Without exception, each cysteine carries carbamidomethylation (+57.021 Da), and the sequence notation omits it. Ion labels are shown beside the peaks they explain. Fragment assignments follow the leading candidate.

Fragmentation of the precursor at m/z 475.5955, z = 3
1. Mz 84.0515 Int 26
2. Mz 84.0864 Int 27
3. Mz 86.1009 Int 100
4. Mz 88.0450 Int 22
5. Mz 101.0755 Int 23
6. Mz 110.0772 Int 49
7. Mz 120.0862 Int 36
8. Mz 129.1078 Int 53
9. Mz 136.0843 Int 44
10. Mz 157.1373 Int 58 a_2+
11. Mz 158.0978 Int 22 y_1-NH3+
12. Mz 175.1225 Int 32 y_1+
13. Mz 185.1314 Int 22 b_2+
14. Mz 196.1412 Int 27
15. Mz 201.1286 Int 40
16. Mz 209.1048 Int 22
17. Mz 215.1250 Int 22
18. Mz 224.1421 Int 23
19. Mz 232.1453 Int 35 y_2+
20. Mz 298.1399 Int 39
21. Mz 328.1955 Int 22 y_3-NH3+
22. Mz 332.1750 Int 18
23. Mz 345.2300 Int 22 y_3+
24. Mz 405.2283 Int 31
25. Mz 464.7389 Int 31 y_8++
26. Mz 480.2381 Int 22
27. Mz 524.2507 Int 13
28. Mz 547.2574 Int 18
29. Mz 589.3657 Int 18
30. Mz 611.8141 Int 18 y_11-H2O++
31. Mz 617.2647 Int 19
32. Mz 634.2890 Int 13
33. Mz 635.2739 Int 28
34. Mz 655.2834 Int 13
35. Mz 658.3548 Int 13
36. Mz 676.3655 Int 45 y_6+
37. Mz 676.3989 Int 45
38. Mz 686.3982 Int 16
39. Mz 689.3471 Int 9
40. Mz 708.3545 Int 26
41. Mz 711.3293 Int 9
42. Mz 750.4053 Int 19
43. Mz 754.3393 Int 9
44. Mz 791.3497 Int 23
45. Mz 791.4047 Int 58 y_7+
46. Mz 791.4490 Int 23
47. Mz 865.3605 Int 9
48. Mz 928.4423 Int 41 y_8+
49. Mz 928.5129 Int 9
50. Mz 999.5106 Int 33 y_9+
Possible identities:
  AIQLAHDAIM[+15.9949]LGR	toss-up, 45%
  AIQLAHDSIMLGR	toss-up, 45%
More than one sequence is compatible with the scan.
Neutral mass: 1423.765 Da

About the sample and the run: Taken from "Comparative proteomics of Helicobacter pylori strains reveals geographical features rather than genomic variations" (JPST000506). The study profiles the whole proteomes of 7 Helicobacter pylori strains by LC-MS/MS. It searches the data against a non-redundant tryptic peptide database built from 52 sequenced H. pylori genomes, so that strains without a sequenced genome can also be analysed. Strains are clustered by proteome profile and compared with genome-based clustering, and phosphorylation sites are identified. Conditions of this sample: organism: Helicobacter pylori. The protease here was trypsin.